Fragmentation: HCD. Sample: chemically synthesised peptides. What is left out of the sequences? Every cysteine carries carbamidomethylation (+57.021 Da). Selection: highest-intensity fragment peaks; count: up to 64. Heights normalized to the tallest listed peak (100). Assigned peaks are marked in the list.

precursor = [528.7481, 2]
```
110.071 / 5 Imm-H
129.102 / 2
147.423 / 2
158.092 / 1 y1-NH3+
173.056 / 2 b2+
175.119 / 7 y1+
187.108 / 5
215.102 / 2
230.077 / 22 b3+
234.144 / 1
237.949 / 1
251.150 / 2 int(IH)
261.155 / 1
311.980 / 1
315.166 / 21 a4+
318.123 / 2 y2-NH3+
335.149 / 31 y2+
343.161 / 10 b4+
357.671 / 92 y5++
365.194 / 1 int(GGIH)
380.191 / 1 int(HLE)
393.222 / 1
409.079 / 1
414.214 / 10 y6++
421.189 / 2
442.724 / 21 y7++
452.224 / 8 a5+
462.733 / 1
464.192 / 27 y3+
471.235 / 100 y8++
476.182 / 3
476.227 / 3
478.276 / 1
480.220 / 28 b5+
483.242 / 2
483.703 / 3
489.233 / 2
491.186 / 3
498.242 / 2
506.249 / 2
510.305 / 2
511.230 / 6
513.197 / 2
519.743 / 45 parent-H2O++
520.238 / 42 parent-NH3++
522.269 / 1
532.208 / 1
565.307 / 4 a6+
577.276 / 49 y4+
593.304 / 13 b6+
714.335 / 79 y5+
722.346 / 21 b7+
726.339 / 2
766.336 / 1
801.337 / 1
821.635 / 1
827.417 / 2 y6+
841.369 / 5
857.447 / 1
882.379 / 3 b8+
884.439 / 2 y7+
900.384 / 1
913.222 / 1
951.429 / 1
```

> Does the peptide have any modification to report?
Nope.

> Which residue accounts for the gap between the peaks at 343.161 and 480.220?
The spacing comes out at 137.059. That corresponds to histidine (H), residue mass 137.059.

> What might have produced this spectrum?
DGGIHLECR
ID confidence: 0.99

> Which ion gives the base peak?
The annotation at m/z 471.235 is y8++, which stands for the last 8 residues (GGIHLECR), charge 2+.

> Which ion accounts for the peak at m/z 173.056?
The peak at m/z 173.056 is the ion b2+, which here means the first 2 residues (DG), charge 1+.

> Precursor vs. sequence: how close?
Taking 528.7482 as the calculated m/z, the error equals -0.2 ppm.